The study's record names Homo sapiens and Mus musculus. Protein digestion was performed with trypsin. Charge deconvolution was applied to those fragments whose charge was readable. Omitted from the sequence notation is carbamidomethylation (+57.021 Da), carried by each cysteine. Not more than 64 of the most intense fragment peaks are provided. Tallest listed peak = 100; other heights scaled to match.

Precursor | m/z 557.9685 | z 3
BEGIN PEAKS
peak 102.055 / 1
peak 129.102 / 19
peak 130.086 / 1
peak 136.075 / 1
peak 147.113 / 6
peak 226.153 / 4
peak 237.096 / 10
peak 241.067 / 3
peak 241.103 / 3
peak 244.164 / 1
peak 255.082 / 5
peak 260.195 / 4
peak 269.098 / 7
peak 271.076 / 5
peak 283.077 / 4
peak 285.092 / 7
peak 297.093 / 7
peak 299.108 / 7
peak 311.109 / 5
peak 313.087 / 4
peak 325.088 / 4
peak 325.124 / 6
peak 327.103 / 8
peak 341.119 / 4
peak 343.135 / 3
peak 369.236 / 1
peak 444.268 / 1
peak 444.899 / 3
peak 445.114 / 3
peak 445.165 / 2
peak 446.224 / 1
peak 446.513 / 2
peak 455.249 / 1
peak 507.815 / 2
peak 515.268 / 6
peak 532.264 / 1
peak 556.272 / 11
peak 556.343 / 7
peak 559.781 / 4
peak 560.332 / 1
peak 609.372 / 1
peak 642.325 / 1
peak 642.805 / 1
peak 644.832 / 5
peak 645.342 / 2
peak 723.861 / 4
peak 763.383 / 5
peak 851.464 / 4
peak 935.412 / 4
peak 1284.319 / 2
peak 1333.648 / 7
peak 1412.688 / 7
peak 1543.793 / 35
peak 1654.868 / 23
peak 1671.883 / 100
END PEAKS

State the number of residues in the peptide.
Residue count: 16.

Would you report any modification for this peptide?
No reportable modification.

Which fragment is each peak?
102.055: imm E
129.102: y1-H2O
130.086: y1-NH3
147.113: y1
226.153: b2
260.195: y2
369.236: b7 2+
515.268: y15 3+
532.264: y10 2+
609.372: b6
642.325: b13 2+
644.832: y12 2+
723.861: y14 2+
763.383: y7
935.412: y9
1412.688: b14
1543.793: y15
1671.883: p

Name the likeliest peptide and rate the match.
KPSAPKKGDSSAEELK
Estimated confidence: 99%